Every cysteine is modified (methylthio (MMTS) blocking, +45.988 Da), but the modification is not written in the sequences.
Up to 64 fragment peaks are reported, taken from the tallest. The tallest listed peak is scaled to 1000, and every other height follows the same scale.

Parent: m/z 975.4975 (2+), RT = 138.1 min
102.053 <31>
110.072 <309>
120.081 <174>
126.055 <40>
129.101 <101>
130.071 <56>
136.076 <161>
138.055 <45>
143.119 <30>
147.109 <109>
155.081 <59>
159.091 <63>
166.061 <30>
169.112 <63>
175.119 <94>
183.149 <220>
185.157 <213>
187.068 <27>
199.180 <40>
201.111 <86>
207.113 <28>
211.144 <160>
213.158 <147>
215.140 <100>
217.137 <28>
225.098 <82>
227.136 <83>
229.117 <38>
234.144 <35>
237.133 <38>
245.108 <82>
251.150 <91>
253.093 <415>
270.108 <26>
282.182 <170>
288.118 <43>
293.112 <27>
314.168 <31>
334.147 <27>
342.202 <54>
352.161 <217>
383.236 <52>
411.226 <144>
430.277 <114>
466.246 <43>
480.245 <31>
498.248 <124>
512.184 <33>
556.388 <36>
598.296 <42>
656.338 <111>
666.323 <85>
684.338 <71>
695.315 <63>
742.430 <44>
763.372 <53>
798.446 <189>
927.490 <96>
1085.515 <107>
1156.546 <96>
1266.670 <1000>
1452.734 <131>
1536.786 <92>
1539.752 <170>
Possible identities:
* PLAESWPELEGPVDAALR, confident
Mods: none
Formula: C88H136N22O28
Mass error: -4.6 ppm
Bond coverage: 8 of 17
Protein match: Hemopexin (A0A8V0X997)
Protein positions: 90-107
Organism: Gallus gallus
Order not fixed by the main ion series: P1-L2, S5-W6, P7-L9, G11-D14, A15-L17
Peak assignments:
102.053 <31> unknown
110.072 <309> unknown
120.081 <174> unknown
126.055 <40> unknown
129.101 <101> unknown
130.071 <56> unknown
136.076 <161> unknown
138.055 <45> unknown
143.119 <30> unknown
147.109 <109> unknown
155.081 <59> int. GP
159.091 <63> immonium W
166.061 <30> unknown
169.112 <63> unknown
175.119 <94> y1
183.149 <220> a2
185.157 <213> unknown
187.068 <27> unknown
199.180 <40> unknown
201.111 <86> unknown
207.113 <28> unknown
211.144 <160> b2
213.158 <147> unknown
215.140 <100> unknown
217.137 <28> unknown
225.098 <82> unknown
227.136 <83> unknown
229.117 <38> unknown
234.144 <35> unknown
237.133 <38> unknown
245.108 <82> unknown
251.150 <91> unknown
253.093 <415> unknown
270.108 <26> int. AES-H2O
282.182 <170> b3
288.118 <43> int. AES
293.112 <27> unknown
314.168 <31> int. LAE
334.147 <27> unknown
342.202 <54> unknown
352.161 <217> unknown
383.236 <52> unknown
411.226 <144> b4
430.277 <114> y4
466.246 <43> unknown
480.245 <31> b5-H2O
498.248 <124> unknown
512.184 <33> unknown
556.388 <36> unknown
598.296 <42> unknown
656.338 <111> a6
666.323 <85> b6-H2O
684.338 <71> b6
695.315 <63> unknown
742.430 <44> unknown
763.372 <53> b7-H2O
798.446 <189> y8
927.490 <96> y9
1085.515 <107> unknown
1156.546 <96> unknown
1266.670 <1000> y12
1452.734 <131> unknown
1536.786 <92> unknown
1539.752 <170> unknown

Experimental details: The sample material stems from Gallus gallus. Sample conditions: strain: specific-pathogen-free White Leghorn; material: spleen; time: 4 days post-infection. The peptides come from proteins digested with trypsin. The mass spectrometer was Q Exactive.